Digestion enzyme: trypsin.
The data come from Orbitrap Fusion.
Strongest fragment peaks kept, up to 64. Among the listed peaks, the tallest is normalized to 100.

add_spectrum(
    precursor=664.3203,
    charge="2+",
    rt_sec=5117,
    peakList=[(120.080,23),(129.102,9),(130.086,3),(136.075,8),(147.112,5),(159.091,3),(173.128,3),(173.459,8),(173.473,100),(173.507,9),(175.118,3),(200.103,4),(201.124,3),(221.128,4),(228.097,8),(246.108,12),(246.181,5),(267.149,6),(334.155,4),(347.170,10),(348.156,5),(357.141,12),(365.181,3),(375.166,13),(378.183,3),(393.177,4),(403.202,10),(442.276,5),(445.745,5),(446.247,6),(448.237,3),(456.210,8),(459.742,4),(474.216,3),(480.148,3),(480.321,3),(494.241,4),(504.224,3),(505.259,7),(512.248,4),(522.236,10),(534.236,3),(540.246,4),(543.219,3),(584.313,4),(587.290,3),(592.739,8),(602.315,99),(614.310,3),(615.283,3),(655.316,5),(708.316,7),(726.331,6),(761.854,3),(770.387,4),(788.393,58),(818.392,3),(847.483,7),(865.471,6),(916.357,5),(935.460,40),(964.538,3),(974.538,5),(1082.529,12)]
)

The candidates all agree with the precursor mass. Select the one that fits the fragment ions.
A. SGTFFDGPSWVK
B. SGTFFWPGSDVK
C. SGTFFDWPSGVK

Answer: B

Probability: 0.99
Explained peaks:
F immonium 120.080
y1-H2O 129.102
y1-NH3 130.086
y1 147.112
W immonium 159.091
b3-H2O 228.097
b3 246.108
y2 246.181
internal-FW 334.155
internal-PGSD 357.141
a4 365.181
b4-H2O 375.166
b4 393.177
y4 448.237
internal-PGSDV 456.210
y5 505.259
a5 512.248
b5-H2O 522.236
b5 540.246
y6 602.315
parent-H2O++ 655.316
b6-H2O 708.316
b6 726.331
y7-H2O 770.387
y7 788.393
y8 935.460
y9 1082.529